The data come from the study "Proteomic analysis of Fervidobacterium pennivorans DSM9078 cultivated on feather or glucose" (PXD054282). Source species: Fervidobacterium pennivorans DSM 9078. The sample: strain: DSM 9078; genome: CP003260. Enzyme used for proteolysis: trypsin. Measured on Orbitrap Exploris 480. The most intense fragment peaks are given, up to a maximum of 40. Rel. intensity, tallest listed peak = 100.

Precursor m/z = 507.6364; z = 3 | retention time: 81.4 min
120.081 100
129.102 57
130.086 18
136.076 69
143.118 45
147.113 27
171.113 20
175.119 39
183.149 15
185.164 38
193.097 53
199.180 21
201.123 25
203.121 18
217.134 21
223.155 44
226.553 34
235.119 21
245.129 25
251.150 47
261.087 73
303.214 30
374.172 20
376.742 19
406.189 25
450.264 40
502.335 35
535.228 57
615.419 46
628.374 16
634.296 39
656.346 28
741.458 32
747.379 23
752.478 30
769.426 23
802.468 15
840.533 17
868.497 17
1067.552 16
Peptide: HLIEYLHLLTLR, probability 0.99
Calculated monoisotopic mass: 1519.8875 Da
Error: -0.1 ppm
Bonds covered: 6 of 11
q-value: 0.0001
Source protein: Phosphoenolpyruvate carboxykinase (Ferpe_0968, H9UC35)
Protein positions: 60-71
Taxon: Fervidobacterium pennivorans
Stretches of unproven order: H1-L2, I3-Y5, L9-L11
Annotated peaks:
120.081 100 unknown
129.102 57 unknown
130.086 18 unknown
136.076 69 imm. Y
143.118 45 unknown
147.113 27 unknown
171.113 20 unknown
175.119 39 y1
183.149 15 unknown
185.164 38 unknown
193.097 53 unknown
199.180 21 unknown
201.123 25 unknown
203.121 18 unknown
217.134 21 unknown
223.155 44 a2
226.553 34 unknown
235.119 21 unknown
245.129 25 unknown
251.150 47 b2
261.087 73 unknown
303.214 30 unknown
374.172 20 unknown
376.742 19 y6++
406.189 25 unknown
450.264 40 unknown
502.335 35 y4
535.228 57 unknown
615.419 46 y5
628.374 16 unknown
634.296 39 unknown
656.346 28 b5
741.458 32 unknown
747.379 23 unknown
752.478 30 y6
769.426 23 b6
802.468 15 unknown
840.533 17 unknown
868.497 17 unknown
1067.552 16 unknown